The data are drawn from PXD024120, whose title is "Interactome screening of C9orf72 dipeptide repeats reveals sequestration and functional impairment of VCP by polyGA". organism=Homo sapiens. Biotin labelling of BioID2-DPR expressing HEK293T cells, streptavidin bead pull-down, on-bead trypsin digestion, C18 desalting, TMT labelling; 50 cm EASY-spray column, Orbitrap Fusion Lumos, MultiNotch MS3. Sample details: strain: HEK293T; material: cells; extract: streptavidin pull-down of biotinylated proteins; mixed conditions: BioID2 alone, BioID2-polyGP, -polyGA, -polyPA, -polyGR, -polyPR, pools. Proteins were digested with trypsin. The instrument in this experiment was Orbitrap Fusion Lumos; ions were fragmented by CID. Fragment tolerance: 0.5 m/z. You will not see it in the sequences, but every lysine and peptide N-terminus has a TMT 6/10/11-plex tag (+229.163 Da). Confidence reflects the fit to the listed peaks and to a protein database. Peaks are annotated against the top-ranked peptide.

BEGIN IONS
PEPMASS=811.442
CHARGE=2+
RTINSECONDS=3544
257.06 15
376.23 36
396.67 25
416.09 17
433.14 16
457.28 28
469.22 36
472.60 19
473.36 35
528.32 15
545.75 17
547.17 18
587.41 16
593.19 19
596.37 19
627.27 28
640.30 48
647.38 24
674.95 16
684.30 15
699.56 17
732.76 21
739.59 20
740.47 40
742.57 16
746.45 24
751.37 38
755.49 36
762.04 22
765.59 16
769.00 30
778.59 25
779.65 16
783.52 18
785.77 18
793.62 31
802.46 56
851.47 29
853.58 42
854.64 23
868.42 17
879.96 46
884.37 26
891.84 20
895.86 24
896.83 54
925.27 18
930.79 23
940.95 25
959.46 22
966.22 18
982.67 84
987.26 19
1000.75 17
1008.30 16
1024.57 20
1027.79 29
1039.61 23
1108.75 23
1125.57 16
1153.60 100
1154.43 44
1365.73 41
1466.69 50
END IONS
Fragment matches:
- y2+, 257.06
- y4+, 469.22
- b3+, 528.32
- b4+, 627.27
- y6+, 640.30
- b5+, 740.47
- precursor-H2O++, 802.46
- b6+, 853.58
- b6+ iso1, 854.64
- b7+, 982.67
- b8+, 1039.61
- b9+, 1153.60
- b9+ iso1, 1154.43
- b11+, 1365.73
- b12+, 1466.69
Match: AINVLLEGNPDTH (confidence 99%)
Modifications: only the fixed ones; Formula: C68[13C]4H117N18[15N]O23; Intensity explained: 36%; Bond coverage: 9 of 12; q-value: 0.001; Measured neutral mass: 1620.869 Da; Termini: one end was not made by the enzyme